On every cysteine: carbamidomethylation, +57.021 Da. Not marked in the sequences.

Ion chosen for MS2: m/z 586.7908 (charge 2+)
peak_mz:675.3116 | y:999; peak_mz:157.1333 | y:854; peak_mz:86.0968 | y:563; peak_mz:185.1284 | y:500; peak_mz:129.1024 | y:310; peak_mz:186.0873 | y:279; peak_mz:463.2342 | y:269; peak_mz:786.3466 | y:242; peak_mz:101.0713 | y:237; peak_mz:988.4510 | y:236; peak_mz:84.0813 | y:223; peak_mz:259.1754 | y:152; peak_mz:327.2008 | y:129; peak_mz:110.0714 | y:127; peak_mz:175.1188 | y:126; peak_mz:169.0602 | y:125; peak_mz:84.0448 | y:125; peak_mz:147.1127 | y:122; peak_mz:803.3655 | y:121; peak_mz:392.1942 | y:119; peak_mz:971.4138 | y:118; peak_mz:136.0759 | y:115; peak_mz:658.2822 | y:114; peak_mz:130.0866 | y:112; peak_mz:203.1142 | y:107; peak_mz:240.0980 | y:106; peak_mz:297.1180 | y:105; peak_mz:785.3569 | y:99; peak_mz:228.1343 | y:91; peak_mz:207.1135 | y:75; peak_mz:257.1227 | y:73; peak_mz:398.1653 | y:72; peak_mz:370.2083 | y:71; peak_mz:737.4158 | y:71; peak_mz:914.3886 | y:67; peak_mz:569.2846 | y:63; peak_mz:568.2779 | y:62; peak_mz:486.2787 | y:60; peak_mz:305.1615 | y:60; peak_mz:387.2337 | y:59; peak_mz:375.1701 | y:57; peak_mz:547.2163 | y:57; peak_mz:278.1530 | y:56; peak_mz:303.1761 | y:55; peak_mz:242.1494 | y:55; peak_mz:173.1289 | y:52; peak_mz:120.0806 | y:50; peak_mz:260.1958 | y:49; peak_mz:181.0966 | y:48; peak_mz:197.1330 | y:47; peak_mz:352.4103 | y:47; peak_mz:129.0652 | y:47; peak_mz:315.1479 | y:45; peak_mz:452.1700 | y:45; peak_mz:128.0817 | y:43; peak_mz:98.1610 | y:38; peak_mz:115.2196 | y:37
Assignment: ALGQQPDANMK
Reliability: 0.99
Lower-ranked matches: none
Modifications: none
Formula: C48H81N15O17S
Monoisotopic mass: 1171.5656 Da
Precursor mass error: +1.3 ppm
Matched intensity: 70%
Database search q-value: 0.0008
Species: Pseudoramibacter alactolyticus
Neutral mass: 1171.567 Da
Order not shown by the fragments: A1-L2, P6-D7
Fragment assignments:
84.0448,immonium Q-NH3
84.0813,immonium K-NH3
86.0968,immonium L/I
101.0713,immonium Q
129.1024,y1-H2O
130.0866,y1-NH3
147.1127,y1
157.1333,a2
185.1284,b2
186.0873,int GQ
242.1494,b3
257.1227,int QQ
278.1530,y2
370.2083,b4
375.1701,y3-NH3
392.1942,y3
398.1653,int PDAN
463.2342,y4
658.2822,y6-NH3
675.3116,y6
785.3569,y7-H2O
786.3466,y7-NH3
803.3655,y7
988.4510,y9

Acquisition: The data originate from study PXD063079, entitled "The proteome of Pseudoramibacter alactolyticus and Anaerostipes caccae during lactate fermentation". The study covers Anaerostipes caccae and Pseudoramibacter alactolyticus. Sample conditions: material: cells; time: mid-exponential phase. Digestion enzyme: trypsin. Data were collected with HCD fragmentation on Q Exactive.